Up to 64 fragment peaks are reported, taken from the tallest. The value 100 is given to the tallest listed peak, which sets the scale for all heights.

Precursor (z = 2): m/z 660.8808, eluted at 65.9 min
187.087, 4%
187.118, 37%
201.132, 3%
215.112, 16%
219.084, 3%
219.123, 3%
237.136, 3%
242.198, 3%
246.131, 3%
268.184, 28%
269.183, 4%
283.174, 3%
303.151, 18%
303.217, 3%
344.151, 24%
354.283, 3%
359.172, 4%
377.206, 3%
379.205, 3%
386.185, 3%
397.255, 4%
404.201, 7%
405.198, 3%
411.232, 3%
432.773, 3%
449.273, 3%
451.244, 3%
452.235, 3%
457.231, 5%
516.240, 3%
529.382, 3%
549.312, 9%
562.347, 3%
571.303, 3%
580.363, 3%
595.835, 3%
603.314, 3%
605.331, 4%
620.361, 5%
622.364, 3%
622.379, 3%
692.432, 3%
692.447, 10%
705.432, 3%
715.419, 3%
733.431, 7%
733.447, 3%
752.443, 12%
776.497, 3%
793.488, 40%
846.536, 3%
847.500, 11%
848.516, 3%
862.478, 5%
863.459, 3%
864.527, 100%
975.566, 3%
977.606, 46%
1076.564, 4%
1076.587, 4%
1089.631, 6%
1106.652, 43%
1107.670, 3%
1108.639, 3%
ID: DVEIATYRKLL
P(correct): 99%
PTMs: none
Formula: C60H101N15O18
Theoretical neutral mass: 1319.7449 Da
Explained intensity: 55%
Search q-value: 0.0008
Specificity: one end was not made by the enzyme
Residues the ladder does not order: D1-V2, R8-K9
Fragment matches:
m/z 344.151: b3
m/z 397.255: y6(2+)
m/z 432.773: y7(2+)
m/z 457.231: b4
m/z 529.382: y4
m/z 549.312: internal TYRK
m/z 692.447: y5
m/z 793.488: y6
m/z 846.536: y7-18
m/z 847.500: y7-17
m/z 864.527: y7
m/z 977.606: y8
m/z 1076.564: b9
m/z 1089.631: y9-17
m/z 1106.652: y9

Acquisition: The protease used was Asp-N. What were the spectra measured on? timsTOF fleX MALDI-2.